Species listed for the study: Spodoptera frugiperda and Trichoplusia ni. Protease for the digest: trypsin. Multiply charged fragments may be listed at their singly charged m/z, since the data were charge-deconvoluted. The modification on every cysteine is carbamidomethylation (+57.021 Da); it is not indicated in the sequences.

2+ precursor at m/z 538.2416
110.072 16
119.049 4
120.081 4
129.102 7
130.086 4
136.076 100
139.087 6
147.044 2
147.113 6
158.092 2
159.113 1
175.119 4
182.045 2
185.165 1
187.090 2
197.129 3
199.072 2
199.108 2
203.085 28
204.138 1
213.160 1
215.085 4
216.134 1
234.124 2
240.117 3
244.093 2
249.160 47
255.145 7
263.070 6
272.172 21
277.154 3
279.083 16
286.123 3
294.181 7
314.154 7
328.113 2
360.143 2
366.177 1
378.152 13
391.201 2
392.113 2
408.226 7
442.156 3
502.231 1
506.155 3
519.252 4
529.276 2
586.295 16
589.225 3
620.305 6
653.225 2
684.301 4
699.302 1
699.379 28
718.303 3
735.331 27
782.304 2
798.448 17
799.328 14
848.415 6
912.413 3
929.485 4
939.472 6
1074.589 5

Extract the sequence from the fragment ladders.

The 2+ precursor at m/z 538.2416 corresponds to a neutral mass of 1074.469 Da.

Here is the y series, read from the C-terminus and starting from water plus a proton (19.018):
y1 147.113: +128.095 = K
y2 294.181: +147.068 = F
y3 408.226: +114.045 = N
y5 684.301: +276.075 = a gap that may be E + M(+15.99) (this step gives no order)
y6 799.328: +115.027 = D
y7 912.413: +113.085 = L/I
Interval from the last y ion to the full peptide (MH+): 163.06 = Y

b series read N-terminus first; origin at a proton (1.007):
b2 277.154: +276.147 = a gap that may be L/I + Y (this step gives no order)
b ion 782.304: +505.150 = an unread stretch
Beyond the last b ion, up to the whole peptide (MH+, less water): 275.16 = a gap that may be F + K (this step gives no order)

These steps get as far as YLD[276.075 Da]NFK, leaving the gaps open. L is written for L/I.

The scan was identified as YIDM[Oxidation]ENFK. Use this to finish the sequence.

- M[Oxidation]E: calculated 276.078, observed 276.075
Whole peptide: calculated 1074.469 Da, measured 1074.469.

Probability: 0.99
Fragment annotation: imm F = 120.08, y(1)-H2O = 129.10, y(1)-NH3 = 130.09, imm Y = 136.08, y(1) = 147.11, a(2) = 249.16, b(2) = 277.15, y(2) = 294.18, y(3)-NH3 = 391.20, DM[Oxidation]E internal = 392.11, y(3) = 408.23, DM[Oxidation]EN internal = 506.16, y(4)-H2O = 519.25, y(5)-CH4SO = 620.31, y(5) = 684.30, b(6)-CH4SO = 718.30, y(6)-CH4SO = 735.33, b(6) = 782.30, y(6) = 799.33, y(7)-CH4SO = 848.42, y(7) = 912.41